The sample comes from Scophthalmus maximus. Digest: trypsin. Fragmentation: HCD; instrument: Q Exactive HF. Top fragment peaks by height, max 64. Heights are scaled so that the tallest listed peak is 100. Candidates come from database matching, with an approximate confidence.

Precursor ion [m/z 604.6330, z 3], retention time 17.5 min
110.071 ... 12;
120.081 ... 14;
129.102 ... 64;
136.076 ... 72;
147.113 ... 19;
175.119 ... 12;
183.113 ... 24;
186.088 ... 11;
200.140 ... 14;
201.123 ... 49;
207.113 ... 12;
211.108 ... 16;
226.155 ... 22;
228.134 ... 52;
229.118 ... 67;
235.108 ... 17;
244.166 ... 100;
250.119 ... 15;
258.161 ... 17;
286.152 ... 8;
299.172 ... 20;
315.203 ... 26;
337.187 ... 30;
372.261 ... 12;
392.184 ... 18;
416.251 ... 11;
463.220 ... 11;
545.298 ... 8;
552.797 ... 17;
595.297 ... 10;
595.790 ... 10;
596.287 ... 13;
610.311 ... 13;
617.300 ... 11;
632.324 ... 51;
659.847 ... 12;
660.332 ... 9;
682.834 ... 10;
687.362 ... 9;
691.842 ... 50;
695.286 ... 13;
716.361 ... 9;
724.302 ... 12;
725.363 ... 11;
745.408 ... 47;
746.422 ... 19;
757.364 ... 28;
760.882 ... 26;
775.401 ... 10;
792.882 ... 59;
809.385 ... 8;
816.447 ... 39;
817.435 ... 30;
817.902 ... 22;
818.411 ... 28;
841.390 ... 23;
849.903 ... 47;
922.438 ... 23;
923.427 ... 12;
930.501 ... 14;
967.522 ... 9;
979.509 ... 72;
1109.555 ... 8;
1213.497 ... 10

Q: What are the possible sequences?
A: INAMYDHTM[Oxidation]YALKPK
Estimated confidence: near certain

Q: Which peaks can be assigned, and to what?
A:
m/z 110.071: H immonium
m/z 129.102: y1-H2O
m/z 136.076: Y immonium
m/z 147.113: y1
m/z 200.140: a2
m/z 211.108: b2-NH3
m/z 226.155: y2-H2O
m/z 228.134: b2
m/z 244.166: y2
m/z 299.172: b3
m/z 372.261: y3
m/z 552.797: y9++
m/z 610.311: y10++
m/z 659.847: y11-CH4SO++
m/z 682.834: y11-H2O++
m/z 691.842: y11++
m/z 725.363: y12-CH4SO++
m/z 757.364: y12++
m/z 760.882: y13-CH4SO++
m/z 792.882: y13++
m/z 817.902: y14-CH4SO++
m/z 818.411: y14-CH4SO++ isotope
m/z 841.390: y14-NH3++
m/z 849.903: y14++
m/z 967.522: y8

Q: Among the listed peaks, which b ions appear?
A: b2 and b3.

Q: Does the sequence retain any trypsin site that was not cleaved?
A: Count: 0.